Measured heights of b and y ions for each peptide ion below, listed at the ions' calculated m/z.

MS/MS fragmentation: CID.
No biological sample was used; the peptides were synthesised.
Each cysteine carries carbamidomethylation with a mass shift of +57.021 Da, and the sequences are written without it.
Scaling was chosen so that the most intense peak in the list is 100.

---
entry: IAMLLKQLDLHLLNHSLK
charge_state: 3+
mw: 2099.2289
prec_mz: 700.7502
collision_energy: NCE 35
mz_array: [260.1969,316.1689,347.2289,356.2110,429.2530,456.2910,481.2825,484.2878,537.8246,542.3371,570.3465,598.3307,638.8759,651.8801,670.4320,695.4180,711.4148,751.9600,798.4906,808.9814,824.4988,836.4988,877.5109,893.0409,911.5746,921.0269,958.5612,961.5578,977.5690,994.0797,1026.6016,1074.6418,1139.6857,1189.6688,1276.7446,1302.7528,1430.8114]
intensity_array: [9,14,13,9,21,12,17,10,100,16,34,35,44,29,34,4,33,17,22,16,44,51,19,36,23,20,54,17,58,8,82,8,26,5,2,1,2]
annotation: ["y2","b3","y3","y6^2","b4","b8^2","y8^2","y4","y9^2","b5","b10^2","y5","b11^2","y11^2","b6","b12^2","y6","b13^2","b7","b14^2","y7","y14^2","b15^2","y15^2","b8","b16^2","y16^2","y8","b17^2","y17^2","b9","y9","b10","y10","b11","y11","y12"]

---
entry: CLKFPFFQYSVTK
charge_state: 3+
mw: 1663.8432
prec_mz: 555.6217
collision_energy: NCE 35
mz_array: [174.1181,248.1605,274.1220,275.1463,299.1658,323.6727,347.2289,363.1951,397.2069,402.2169,434.2609,436.7292,470.7411,510.2635,534.7704,558.7899,597.3243,616.3021,632.3240,646.3381,659.8181,696.3715,709.3523,725.3828,752.9136,759.8762,793.4066,872.4512,940.4750,1019.5197,1068.5336,1116.5724,1231.5969,1263.6409,1318.6289,1391.7358]
intensity_array: [1,7,8,1,2,24,4,12,31,3,27,70,79,2,46,1,100,18,6,5,6,31,7,87,2,6,62,58,16,3,3,1,1,1,1,1]
annotation: ["y3^2","y2","b2","b4^2","y5^2","b5^2","y3","y6^2","b6^2","b3","y4","y7^2","b7^2","y8^2","b8^2","y9^2","y5","b9^2","y10^2","b5","b10^2","y11^2","b11^2","y6","y12^2","b12^2","b6","y7","b7","y8","b8","y9","b9","y10","b10","y11"]

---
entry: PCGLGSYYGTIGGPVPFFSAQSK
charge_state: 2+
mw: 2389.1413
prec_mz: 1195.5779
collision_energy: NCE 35
mz_array: [362.2034,428.1962,433.2405,485.2177,520.2725,572.2497,582.8060,611.3168,667.3409,718.3826,735.3130,746.8934,814.4094,828.4250,898.3763,911.4622,953.4727,955.3978,981.9835,1010.5306,1038.5255,1056.4456,1107.5834,1147.0515,1164.6047,1169.5295,1221.6262,1226.5510,1283.5725,1334.7103,1380.6252,1435.7579,1479.6937,1492.7794,1576.7465,1655.8428,1723.8148,1818.9061,1870.8833,1905.9381,1957.9153,1962.9596]
intensity_array: [1,4,2,2,5,5,1,2,10,1,5,2,2,2,11,100,35,4,2,5,18,4,26,7,45,20,83,4,8,30,2,10,53,40,1,30,10,9,8,34,3,5]
annotation: ["y3","b4","y4","b5","y5","b6","y11^2","y12^2","y6","y14^2","b7","y15^2","y7","y16^2","b8","y8","y18^2","b9","y19^2","y9","y20^2","b10","y10","y22^2","y11","b11","y12","b12","b13","y13","b14","y14","b15","y15","b16","y16","b17","y17","b18","y18","b19","y19"]

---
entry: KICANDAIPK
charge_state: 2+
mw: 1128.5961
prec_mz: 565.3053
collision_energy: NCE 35
mz_array: [242.1863,244.1656,294.1521,329.1819,351.6656,357.2496,364.7005,387.1842,402.2169,428.2867,444.7158,473.2541,492.2526,501.2579,543.3137,587.2970,657.3566,702.3239,728.3937,773.3610,886.4451,888.4244,983.4979,1001.5084]
intensity_array: [2,56,1,1,1,2,1,1,1,19,2,1,1,4,2,1,2,23,8,6,100,30,1,22]
annotation: ["b2","y2","b5^2","y6^2","b6^2","y3","y7^2","b7^2","b3","y4","y8^2","b4","b9^2","y9^2","y5","b5","y6","b6","y7","b7","b8","y8","b9","y9"]

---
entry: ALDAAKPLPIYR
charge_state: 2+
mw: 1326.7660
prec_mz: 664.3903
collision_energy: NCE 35
mz_array: [300.1554,334.1923,338.1823,371.1925,379.7316,390.7343,439.2607,442.2296,443.7791,451.2664,479.2976,514.8162,548.3191,570.3246,572.3297,628.8717,667.3774,758.4559,780.4614,877.5142,886.5509,957.5880,990.5983,1028.6251,1143.6521,1153.6616]
intensity_array: [8,1,1,5,1,1,1,12,4,1,1,8,7,2,12,3,1,100,3,1,17,8,1,1,2,2]
annotation: ["b3","b7^2","y2","b4","y6^2","b8^2","b9^2","b5","y7^2","y3","y8^2","y9^2","y4","b6","y10^2","y11^2","b7","y6","b8","b9","y7","y8","b10","y9","y10","b11"]

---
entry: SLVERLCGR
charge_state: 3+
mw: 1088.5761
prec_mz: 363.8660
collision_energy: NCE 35
mz_array: [175.1190,201.1234,232.1404,293.1714,300.1918,331.1818,349.7134,392.1711,395.7031,429.2344,445.2373,458.2395,501.7793,585.3355]
intensity_array: [1,20,1,1,2,2,1,1,10,1,100,1,1,1]
annotation: ["y1","b2","y2","b5^2","b3","y5^2","b6^2","y3","y6^2","b4","y7^2","b8^2","y8^2","b5"]

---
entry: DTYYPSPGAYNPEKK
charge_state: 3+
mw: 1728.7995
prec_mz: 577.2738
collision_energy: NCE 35
mz_array: [217.0819,251.1552,275.2078,308.1767,380.1452,404.2504,453.7376,501.3031,502.2640,543.2086,545.7800,594.3064,640.2613,675.8381,727.2933,757.3698,778.4094,792.3542,807.8936,824.3461,849.4465,881.3676,906.4680,952.4047,1003.5208,1090.5527,1115.4680,1187.6055,1350.6688]
intensity_array: [7,1,2,1,7,1,1,1,3,14,3,67,1,43,2,100,1,1,1,1,1,1,1,1,1,1,1,1,1]
annotation: ["b2","y4^2","y2","y5^2","b3","y3","y8^2","y4","y9^2","b4","y10^2","y11^2","b5","y12^2","b6","y13^2","y6","b14^2","y14^2","b7","y7","b8","y8","b9","y9","y10","b10","y11","y12"]

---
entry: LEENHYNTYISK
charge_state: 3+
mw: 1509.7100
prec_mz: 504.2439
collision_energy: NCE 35
mz_array: [147.1128,174.1181,234.1448,243.1339,255.6497,306.1736,312.1428,347.2289,363.1951,372.1765,393.6745,444.7267,450.6960,486.2195,510.2922,513.2562,570.2776,582.7515,611.3399,623.2784,634.7990,639.2935,682.8095,699.3203,725.3828,786.3417,888.4462,900.3846,1001.4323,1025.5051,1139.5480,1164.4956]
intensity_array: [1,1,1,15,1,1,1,2,1,1,1,1,2,1,1,4,5,1,3,2,100,1,2,28,4,1,2,1,1,1,1,1]
annotation: ["y1","y3^2","y2","b2","y4^2","y5^2","b5^2","y3","y6^2","b3","b6^2","y7^2","b7^2","b4","y4","y8^2","y9^2","b9^2","y5","b5","y10^2","b10^2","b11^2","y11^2","y6","b6","y7","b7","b8","y8","y9","b9"]

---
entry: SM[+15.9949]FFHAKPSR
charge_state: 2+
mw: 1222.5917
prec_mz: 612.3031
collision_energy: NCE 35
mz_array: [175.1190,235.0747,262.1510,348.2010,359.2037,369.1574,382.1431,421.7352,433.2049,481.7313,487.2987,495.2694,525.2473,529.2115,558.3358,568.7871,666.2704,695.3947,737.3076,842.4631,865.4025,962.4553,989.5316,1049.4873]
intensity_array: [4,10,3,18,100,1,20,14,5,4,60,80,7,13,86,12,27,79,44,31,43,1,21,6]
annotation: ["y1","b2","y2","y6^2","y3","b6^2","b3","y7^2","b7^2","b8^2","y4","y8^2","b9^2","b4","y5","y9^2","b5","y6","b6","y7","b7","b8","y8","b9"]

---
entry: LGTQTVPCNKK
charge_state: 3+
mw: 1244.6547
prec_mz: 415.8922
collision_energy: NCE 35
mz_array: [138.1075,147.1128,171.1128,195.1290,272.1605,275.1443,275.2078,323.6707,373.2049,389.2507,400.2191,423.7287,487.7580,501.2667,538.2819,549.2814,550.2819,566.7926,600.3351,646.3341,697.3879,745.4025,846.4502,971.4615,974.5088]
intensity_array: [1,1,4,1,2,1,1,27,3,1,1,5,9,9,49,2,2,100,1,34,1,1,1,1,1]
annotation: ["y2^2","y1","b2","y3^2","b3","y4^2","y2","y5^2","y6^2","y3","b4","y7^2","y8^2","b5","y9^2","y4","b10^2","y10^2","b6","y5","b7","y6","y7","b9","y8"]